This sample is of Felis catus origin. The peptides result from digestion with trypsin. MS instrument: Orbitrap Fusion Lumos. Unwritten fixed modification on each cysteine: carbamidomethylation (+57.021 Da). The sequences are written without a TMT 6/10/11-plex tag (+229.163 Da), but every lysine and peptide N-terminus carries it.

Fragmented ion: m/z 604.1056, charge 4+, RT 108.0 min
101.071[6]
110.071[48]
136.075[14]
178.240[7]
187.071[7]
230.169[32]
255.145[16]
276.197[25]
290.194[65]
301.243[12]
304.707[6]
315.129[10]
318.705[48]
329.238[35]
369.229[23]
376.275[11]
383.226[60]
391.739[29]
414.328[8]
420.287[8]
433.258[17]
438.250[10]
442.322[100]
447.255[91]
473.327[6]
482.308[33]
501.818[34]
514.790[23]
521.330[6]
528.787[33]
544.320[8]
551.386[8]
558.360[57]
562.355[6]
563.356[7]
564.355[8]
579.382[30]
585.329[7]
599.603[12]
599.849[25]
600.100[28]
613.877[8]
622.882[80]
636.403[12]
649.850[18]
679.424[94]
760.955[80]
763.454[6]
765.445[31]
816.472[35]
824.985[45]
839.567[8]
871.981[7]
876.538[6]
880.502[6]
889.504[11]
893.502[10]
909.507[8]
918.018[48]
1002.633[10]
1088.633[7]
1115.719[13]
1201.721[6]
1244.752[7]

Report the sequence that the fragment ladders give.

For the precursor at m/z 604.1056 in charge state 4+, the neutral mass is 2412.393 Da.

From a start of water plus a proton (19.018), the y ions read from the C-terminal end:
y? 482.308: +463.290 = a gap that this step does not resolve
y? 839.567: +357.259 = K(+229.16)
y? 1002.633: +163.066 = Y
y? 1115.719: +113.086 = L/I
y? 1244.752: +129.033 = E
Last y ion to MH+: 1168.65 = a gap that this step does not resolve

With a proton (1.007) as the starting point, the b ladder from the N-terminus reads:
b1 329.238: +328.231 = V with the terminal +229.16
b2 442.322: +113.084 = L/I
b3 579.382: +137.060 = H
b4 636.403: +57.021 = G
b5 765.445: +129.042 = E
b6 893.502: +128.057 = Q

From b 893.502, y 1244.752 and the neutral mass: 276.15 = perhaps L/I + Y (order unknown)

Reading, N- to C-terminus: VLHGEQ[276.15]ELYK[463.290] (unresolved stretches are given as masses). Leu and Ile weigh the same, so both are written L.

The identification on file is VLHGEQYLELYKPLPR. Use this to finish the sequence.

276.15 = YL (calculated 276.147)
463.290 = PLPR (calculated 463.291)
Peptide mass: 2412.393 Da (calculated).

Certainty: confident, 99%
Assigned peaks:
101.071 → imm(Q)
110.071 → imm(H)
136.075 → imm(Y)
187.071 → internal GE
230.169 → cleaved tag
255.145 → y2-NH3
290.194 → b3^2+
301.243 → a1
315.129 → internal GEQ
318.705 → b4^2+
329.238 → b1
383.226 → b5^2+
414.328 → a2
420.287 → y5^2+
438.250 → b6-H2O^2+
442.322 → b2
447.255 → b6^2+
482.308 → y4
501.818 → y6^2+
521.330 → internal YK
528.787 → b7^2+
551.386 → a3
558.360 → y7^2+
579.382 → b3
585.329 → b8^2+
599.603 → precursor-H2O^4+
599.849 → precursor-NH3^4+
600.100 → precursor-NH3^4+ isotope
613.877 → y8-H2O^2+
622.882 → y8^2+
636.403 → b4
649.850 → b9^2+
679.424 → y9^2+
760.955 → y10^2+
763.454 → internal ELYK
765.445 → b5
816.472 → y11-NH3^2+
824.985 → y11^2+
839.567 → y5
880.502 → y12-H2O^2+
889.504 → y12^2+
893.502 → b6
909.507 → y13-NH3^2+
918.018 → y13^2+
1002.633 → y6
1115.719 → y7
1244.752 → y8